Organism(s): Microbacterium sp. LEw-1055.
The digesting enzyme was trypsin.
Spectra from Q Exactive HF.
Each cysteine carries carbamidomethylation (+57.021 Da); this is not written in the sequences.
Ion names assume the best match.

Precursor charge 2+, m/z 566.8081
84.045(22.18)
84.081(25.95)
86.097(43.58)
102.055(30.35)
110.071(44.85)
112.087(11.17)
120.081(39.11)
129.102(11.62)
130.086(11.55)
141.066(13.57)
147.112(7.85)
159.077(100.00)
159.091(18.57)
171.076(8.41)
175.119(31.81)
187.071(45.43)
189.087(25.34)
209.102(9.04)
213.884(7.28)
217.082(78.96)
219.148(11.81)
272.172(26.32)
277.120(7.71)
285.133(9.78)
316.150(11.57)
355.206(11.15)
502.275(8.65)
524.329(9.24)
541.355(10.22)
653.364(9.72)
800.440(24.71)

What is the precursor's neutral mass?
1131.602 Da [(m/z − 1.00728) × 2].

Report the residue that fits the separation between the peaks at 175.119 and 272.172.
The gap equals 97.053 and corresponds to proline (P), which has a residue mass of 97.053.

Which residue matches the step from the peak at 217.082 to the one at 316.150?
Here the gap is 99.068, a match for valine (V) with its residue mass of 99.068.

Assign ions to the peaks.
  84.045 imm. E-H2O
  86.097 imm. L/I
  102.055 imm. E
  112.087 imm. R-NH3
  120.081 imm. F
  175.119 y1
  189.087 a2
  217.082 b2
  272.172 y2
  277.120 FE internal
  316.150 b3
  524.329 y4-NH3
  541.355 y4
  800.440 y6-NH3

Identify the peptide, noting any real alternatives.
TDVFELRPR [99%]

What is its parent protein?
ABC transporter ATP-binding protein (RSA3_12820, A0A147F5E1, Microbacterium testaceum), residues 71 to 79; the same sequence is also encoded elsewhere (other genes: 3).